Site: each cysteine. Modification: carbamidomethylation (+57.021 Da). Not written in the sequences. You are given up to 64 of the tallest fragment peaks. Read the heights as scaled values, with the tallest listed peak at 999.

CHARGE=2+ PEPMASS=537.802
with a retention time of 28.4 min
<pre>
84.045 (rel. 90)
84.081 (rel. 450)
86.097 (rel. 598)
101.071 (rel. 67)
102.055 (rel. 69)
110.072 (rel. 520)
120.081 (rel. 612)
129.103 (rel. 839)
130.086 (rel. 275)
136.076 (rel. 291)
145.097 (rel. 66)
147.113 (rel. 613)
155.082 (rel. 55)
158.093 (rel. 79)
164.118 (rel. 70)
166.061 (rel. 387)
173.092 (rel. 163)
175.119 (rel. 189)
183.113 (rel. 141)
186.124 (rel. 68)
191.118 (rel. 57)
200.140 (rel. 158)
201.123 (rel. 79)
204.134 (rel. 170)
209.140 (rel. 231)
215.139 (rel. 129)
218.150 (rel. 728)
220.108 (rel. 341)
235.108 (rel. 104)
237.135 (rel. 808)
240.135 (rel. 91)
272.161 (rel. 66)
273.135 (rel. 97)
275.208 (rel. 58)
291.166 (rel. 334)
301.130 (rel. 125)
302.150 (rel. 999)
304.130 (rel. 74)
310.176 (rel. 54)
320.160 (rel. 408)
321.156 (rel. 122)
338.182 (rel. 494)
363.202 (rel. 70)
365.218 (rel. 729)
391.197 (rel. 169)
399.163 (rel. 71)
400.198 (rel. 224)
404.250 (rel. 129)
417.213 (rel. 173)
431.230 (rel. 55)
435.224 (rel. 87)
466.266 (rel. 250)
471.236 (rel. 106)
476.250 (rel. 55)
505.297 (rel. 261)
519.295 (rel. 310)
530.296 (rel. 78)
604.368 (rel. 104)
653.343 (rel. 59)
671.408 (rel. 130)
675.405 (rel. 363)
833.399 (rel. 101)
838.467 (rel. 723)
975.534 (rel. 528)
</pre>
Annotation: 84.081 is immonium K-NH3; 86.097 is immonium L/I; 110.072 is immonium H; 129.103 is y1-H2O; 130.086 is y1-NH3; 136.076 is immonium Y; 147.113 is y1; 186.124 is y2-H2O; 204.134 is y2; 209.140 is a2; 237.135 is b2; 272.161 is internal AVT; 291.166 is y3; 400.198 is b3; 404.250 is y4; 435.224 is internal YAVT; 471.236 is b4; 505.297 is y5; 604.368 is y6; 653.343 is b6-H2O; 675.405 is y7; 838.467 is y8; 975.534 is y9
Possible sequences:
1. VHYAVTISGK - 0.99
Chemical formula: C49H79N13O14; Calculated monoisotopic mass: 1073.5869 Da; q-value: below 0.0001; Protein: Beta-glucuronidase (uidA, A0AAE6IRN6); Position in protein: 203-212; Precursor neutral mass: 1073.589 Da

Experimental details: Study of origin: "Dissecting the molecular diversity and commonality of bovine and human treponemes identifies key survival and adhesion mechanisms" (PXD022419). Recorded for this sample: organism: Treponema phagedenis; material: cell pellet. Proteins were digested with trypsin. Mass spectrometer: Q Exactive.